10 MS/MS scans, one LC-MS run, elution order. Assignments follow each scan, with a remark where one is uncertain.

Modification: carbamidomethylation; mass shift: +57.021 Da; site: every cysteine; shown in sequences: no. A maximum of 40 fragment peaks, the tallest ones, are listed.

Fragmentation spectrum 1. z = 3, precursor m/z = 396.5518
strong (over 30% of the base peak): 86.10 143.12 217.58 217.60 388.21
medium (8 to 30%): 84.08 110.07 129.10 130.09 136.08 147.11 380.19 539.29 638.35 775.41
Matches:
1) AVIEHVSFSAK: 90%
Interpreted peaks: y1 (147.11), y5 (539.29), y6 (638.35), y7 (775.41), y7^2 (388.21), y1-H2O (129.10), y1-NH3 (130.09), a2 (143.12), internal IEH (380.19), Imm-K-NH3 (84.08), Imm-L/I (86.10), Imm-H (110.07)

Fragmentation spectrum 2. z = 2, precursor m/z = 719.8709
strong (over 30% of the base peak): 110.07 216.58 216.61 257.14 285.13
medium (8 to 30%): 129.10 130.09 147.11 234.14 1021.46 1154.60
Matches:
1) HFSYGTLSQIASK: 90%
Interpreted peaks: y1 (147.11), y2 (234.14), y11 (1154.60), b2 (285.13), b9 (1021.46), y1-H2O (129.10), y1-NH3 (130.09), a2 (257.14), Imm-H (110.07)

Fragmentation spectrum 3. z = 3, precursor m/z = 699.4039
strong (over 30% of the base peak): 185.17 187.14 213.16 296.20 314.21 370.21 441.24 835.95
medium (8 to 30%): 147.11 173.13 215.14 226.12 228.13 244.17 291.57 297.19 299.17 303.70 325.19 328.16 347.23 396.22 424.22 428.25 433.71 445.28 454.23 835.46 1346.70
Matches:
1) VITLPAGVEVTNKDNVVTVK: 90%
Interpreted peaks: y1 (147.11), y3 (347.23), y16^2 (835.46), b2 (213.16), b3 (314.21), y4-NH3^2 (215.14), b3-H2O (296.20), a2 (185.17), internal PAG (226.12), internal AGV (228.13), internal PAGV (325.19), internal PAGVE (454.23)

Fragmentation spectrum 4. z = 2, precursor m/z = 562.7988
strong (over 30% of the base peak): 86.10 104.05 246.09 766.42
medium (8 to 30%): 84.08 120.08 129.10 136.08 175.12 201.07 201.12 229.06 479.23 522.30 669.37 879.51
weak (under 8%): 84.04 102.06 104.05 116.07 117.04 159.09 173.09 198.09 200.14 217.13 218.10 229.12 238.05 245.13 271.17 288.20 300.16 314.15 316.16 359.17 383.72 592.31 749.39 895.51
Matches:
1) MNLPFAYIR: 99%
Interpreted peaks: y1 (175.12), y2 (288.20), y4 (522.30), y5 (669.37), y6 (766.42), y6^2 (383.72), y7 (879.51), b2 (246.09), b3 (359.17), y2-NH3 (271.17), y6-NH3 (749.39), b2-NH3 (229.06), a2 (218.10), internal PF-CO (217.13), internal PF (245.13), internal PFA (316.16), internal PFAY (479.23), internal PFAYI (592.31), Imm-L/I (86.10), Imm-M (104.05), Imm-F (120.08), Imm-Y (136.08)

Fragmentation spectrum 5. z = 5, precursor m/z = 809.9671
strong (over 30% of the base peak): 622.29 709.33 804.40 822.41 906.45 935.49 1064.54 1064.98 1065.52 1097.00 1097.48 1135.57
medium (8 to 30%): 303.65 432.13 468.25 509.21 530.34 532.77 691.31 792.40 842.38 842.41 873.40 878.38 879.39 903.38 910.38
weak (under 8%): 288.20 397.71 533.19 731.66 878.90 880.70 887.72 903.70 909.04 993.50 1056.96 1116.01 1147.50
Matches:
1) AANDHLSILEAWSDNDTPYLHDDGDNM(ox)INM(ox)DNKLR: 90%
Interpreted peaks: y2 (288.20), y4 (530.34), y6 (792.40), y7 (906.45), y15^2 (910.38), y18^2 (1097.00), y18^3 (731.66), y19^2 (1147.50), y23^3 (909.04), b5 (509.21), b6 (622.29), b7 (709.33), b8 (822.41), b9 (935.49), b9^2 (468.25), b10 (1064.54), b10^2 (532.77), b11 (1135.57), y18-CH4SO^2 (1064.98), b7-H2O (691.31), b8-H2O (804.40), internal SDND (432.13)

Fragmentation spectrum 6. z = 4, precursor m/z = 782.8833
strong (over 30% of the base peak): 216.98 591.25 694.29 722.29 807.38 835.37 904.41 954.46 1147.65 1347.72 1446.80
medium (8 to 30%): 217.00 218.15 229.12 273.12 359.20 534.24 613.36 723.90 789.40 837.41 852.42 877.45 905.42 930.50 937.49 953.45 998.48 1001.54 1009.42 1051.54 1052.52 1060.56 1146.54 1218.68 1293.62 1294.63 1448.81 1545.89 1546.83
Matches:
1) RFDNGM(ox)ICATENSAVVEAPIYKEWLAK: 60%
2) something else: 40%
Interpreted peaks: y2 (218.15), y9 (1147.65), y10 (1218.68), y11 (1347.72), y12 (1446.80), y12^2 (723.90), y19-NH3^2 (1051.54), internal NSA (273.12)

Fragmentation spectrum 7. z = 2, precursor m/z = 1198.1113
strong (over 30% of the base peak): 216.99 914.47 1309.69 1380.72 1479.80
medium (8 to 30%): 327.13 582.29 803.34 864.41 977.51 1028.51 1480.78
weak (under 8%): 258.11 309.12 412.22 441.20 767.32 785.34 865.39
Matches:
1) EQSLEDTIVAPAINPNQEIWK: 90%
Interpreted peaks: y7 (914.47), y8 (1028.51), y11 (1309.69), y12 (1380.72), y13 (1479.80), b2 (258.11), b7 (803.34), b3-H2O (327.13), b4-NH3 (441.20), b7-H2O (785.34), internal PNQEI (582.29)

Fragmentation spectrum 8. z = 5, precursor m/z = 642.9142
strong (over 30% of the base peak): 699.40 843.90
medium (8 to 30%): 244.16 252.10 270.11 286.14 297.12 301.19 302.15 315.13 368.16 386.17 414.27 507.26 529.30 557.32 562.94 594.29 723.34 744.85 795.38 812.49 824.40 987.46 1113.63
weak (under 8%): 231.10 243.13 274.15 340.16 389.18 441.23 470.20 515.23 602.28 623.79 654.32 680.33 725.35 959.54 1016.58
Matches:
1) EANAFADYTEVKDTEGAAVDPGFLGLDIGPK: 90%
Interpreted peaks: y2 (244.16), y3 (301.19), y4 (414.27), y5 (529.30), y7 (699.40), y8 (812.49), y10 (1016.58), y11 (1113.63), y11^2 (557.32), b3 (315.13), b4 (386.17), b3-H2O (297.12), b4-H2O (368.16), b5-H2O (515.23), internal TE (231.10), internal DPG (270.11), internal AVD (286.14), internal PGF (302.15)

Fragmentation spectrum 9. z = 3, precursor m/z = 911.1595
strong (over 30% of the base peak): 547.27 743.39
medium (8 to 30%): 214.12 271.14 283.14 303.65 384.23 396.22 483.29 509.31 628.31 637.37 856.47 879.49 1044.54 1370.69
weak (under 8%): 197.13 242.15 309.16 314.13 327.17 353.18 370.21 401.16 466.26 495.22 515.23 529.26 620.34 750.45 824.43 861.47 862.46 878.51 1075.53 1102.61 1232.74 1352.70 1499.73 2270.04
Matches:
1) VNVGLPANLLQIEPTQGMIPVPSESK: 90%
Interpreted peaks: y5 (547.27), y7 (743.39), y8 (856.47), y10 (1044.54), y13 (1370.69), y14 (1499.73), b2 (214.12), b4 (370.21), b5 (483.29), b9 (878.51), b12 (1232.74), y5-H2O (529.26), y13-H2O (1352.70), b4-NH3 (353.18), b5-NH3 (466.26), b9-NH3 (861.47), b11-NH3 (1102.61), internal PV (197.13), internal LQ (242.15), internal NVG (271.14), internal PAN (283.14), internal PTQ-H2O (309.16), internal PSE (314.13), internal PTQ (327.17), internal NVGL (384.23), internal LPAN (396.22), internal PSES (401.16), internal PANLL (509.31), internal PTQGM (515.23), internal PANLLQ (637.37)

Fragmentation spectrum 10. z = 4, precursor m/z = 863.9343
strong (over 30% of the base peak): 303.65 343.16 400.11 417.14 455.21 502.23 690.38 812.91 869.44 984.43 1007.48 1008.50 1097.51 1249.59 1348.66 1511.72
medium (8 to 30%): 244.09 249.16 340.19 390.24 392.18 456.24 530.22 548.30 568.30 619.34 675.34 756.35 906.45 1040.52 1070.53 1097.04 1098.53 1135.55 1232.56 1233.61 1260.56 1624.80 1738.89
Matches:
1) WDDLPELDLYLDQVLLYVNQTTDAAASKDK: 99%
Interpreted peaks: y3 (390.24), y5 (548.30), y6 (619.34), y7 (690.38), y9 (906.45), y10 (1007.48), y11 (1135.55), y12 (1249.59), y13 (1348.66), y14 (1511.72), y14^2 (756.35), y15 (1624.80), y15^2 (812.91), y16^2 (869.44), y19^2 (1040.52), b3 (417.14), b4 (530.22), b8 (984.43), b9 (1097.51), b10 (1260.56), y12-NH3 (1232.56), internal DQ (244.09), internal LPE (340.19), internal DQV (343.16), internal DLY (392.18), internal DLPE (455.21), internal LDQV (456.24), internal PELDL (568.30)

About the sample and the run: Sample organism: Streptococcus mutans serotype C. Sample conditions: material: cytoplasmic membrane; medium: Terleckyj defined medium; genotype: srtA deletion. The digestion used trypsin. Instrument of acquisition: Q Exactive HF.